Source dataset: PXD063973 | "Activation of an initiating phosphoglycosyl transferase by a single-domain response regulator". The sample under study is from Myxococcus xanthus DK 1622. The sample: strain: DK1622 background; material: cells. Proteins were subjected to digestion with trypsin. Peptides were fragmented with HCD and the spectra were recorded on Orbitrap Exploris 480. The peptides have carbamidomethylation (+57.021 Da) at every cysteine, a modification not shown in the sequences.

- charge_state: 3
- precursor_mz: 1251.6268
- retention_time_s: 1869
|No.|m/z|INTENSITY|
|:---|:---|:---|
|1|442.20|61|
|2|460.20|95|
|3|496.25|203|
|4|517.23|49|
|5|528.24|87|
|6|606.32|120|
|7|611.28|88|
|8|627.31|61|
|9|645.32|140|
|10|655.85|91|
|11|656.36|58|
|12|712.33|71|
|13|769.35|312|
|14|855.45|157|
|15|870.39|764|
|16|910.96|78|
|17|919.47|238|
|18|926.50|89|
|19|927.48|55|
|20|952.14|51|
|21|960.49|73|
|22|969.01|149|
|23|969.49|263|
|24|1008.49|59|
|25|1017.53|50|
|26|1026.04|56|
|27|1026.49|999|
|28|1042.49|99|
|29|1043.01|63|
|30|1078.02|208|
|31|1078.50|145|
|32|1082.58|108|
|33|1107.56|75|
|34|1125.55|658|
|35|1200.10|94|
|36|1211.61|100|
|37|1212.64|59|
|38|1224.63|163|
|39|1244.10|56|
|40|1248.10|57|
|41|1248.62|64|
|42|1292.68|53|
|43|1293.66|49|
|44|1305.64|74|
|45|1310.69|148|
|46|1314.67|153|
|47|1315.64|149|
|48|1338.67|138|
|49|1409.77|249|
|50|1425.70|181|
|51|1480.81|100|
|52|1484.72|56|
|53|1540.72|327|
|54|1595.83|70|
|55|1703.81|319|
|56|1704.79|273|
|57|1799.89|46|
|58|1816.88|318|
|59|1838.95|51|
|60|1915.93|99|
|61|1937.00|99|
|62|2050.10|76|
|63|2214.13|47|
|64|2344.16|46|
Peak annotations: 496.25 [y4] | 611.28 [y5 +D] | 712.33 [y6 +T] | 769.35 [y7 +G] | 870.39 [y8 +T] | 1026.49 [y10 +GV] | 1125.55 [y11 +V] | 1224.63 [y12 +V] | 1338.67 [y13 +N] | 1425.70 [y14 +S] | 1540.72 [y15 +D] | 1703.81 [y16 +Y] | 1816.88 [y17 +L] | 1915.93 [y18 +V] | 460.20 [b5] | 517.23 [b6 +G] | 645.32 [b7 +K] | 855.45 [b9 +PL] | 926.50 [b10 +A] | 1082.58 [b12 +GV] | 1211.61 [b13 +E] | 606.32 [b13²⁺] | 1310.69 [b14 +V] | 655.85 [b14²⁺] | 1409.77 [b15 +V] | 1480.81 [b16 +A] | 1595.83 [b17 +D] | 919.47 [b19²⁺ +NQ] | 1937.00 [b20 +V] | 969.01 [b20²⁺] | 2050.10 [b21 +L] | 1314.67 [b26²⁺] | 1008.49 [y10-H2O] | 1107.56 [y11-H2O] | 442.20 [b5-H2O] | 627.31 [b7-H2O] | 1292.68 [b14-H2O] | 1293.66 [b14-NH3] | 910.96 [b19-NH3²⁺] | 960.49 [b20-NH3²⁺] | 1305.64 [b26-H2O²⁺]
Best hit: ATDTAGKPLAGVEVVADNQVLYDSNVVGVTGTDGTYR
Conf.: 0.99
Mass error: +1.2 ppm
Explained intensity: 78%
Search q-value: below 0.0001
From protein: Uncharacterized protein (MXAN_2462, Q1D9J1)
Organism: Myxococcus xanthus